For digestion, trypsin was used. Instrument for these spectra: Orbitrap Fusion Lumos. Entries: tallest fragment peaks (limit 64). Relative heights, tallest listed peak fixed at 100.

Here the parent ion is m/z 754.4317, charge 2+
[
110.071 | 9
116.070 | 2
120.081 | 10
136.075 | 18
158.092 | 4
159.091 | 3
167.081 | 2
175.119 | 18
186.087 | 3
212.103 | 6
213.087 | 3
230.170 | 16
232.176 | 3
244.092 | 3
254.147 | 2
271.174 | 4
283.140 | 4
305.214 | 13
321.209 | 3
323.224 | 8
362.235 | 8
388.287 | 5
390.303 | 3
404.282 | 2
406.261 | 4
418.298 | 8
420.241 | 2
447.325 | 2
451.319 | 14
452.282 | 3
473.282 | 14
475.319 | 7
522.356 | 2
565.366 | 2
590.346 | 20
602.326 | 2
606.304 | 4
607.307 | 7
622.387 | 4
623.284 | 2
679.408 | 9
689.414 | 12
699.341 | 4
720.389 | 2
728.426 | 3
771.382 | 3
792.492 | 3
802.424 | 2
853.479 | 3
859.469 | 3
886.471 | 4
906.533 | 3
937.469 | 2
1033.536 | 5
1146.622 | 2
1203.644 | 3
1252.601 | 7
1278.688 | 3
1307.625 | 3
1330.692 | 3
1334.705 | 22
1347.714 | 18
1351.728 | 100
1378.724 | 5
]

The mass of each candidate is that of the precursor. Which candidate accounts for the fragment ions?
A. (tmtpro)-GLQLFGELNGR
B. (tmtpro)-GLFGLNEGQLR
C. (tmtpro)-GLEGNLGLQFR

B = (tmtpro)-GLFGLNEGQLR.

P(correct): 0.99
Ions assigned: y1 175.119, y4 473.282, y5 602.326, y8 886.471, y9 1033.536, y10 1146.622, b1 362.235, b2 475.319, b3 622.387, b4 679.408, b5 792.492, b6 906.533, y1-NH3 158.092, y2-NH3 271.174, y6-NH3 699.341, a2 447.325, imm(F) 120.081, tag ion 305.214